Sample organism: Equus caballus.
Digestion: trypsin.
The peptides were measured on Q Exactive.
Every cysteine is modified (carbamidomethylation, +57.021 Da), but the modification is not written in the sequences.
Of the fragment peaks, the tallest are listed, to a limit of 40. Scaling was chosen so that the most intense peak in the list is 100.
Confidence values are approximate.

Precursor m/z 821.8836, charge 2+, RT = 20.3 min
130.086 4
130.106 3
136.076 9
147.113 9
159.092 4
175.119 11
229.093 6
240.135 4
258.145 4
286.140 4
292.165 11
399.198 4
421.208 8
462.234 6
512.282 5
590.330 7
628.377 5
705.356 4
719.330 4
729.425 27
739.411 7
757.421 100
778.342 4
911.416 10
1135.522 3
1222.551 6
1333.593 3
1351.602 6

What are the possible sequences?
{"YKESSEVDDKWEK": "99%"}

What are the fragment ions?
- 147.113: y1
- 462.234: y3
- 590.330: y4
- 705.356: y5
- 1135.522: y9
- 1222.551: y10
- 1351.602: y11
- 292.165: b2
- 421.208: b3
- 130.086: y1-NH3
- 258.145: y2-H2O
- 1333.593: y11-H2O
- 136.076: immonium Y
- 159.092: immonium W

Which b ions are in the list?
b2 and b3.

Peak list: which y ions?
y1, y3, y4, y5, y9, y10 and y11.

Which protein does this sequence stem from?
Vacuolar protein sorting-associated protein 35 (VPS35, F6RC09), residues 543 to 555; number of other genes with the same peptide: 1.

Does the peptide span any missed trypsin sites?
It contains 2, located after K2 and K10.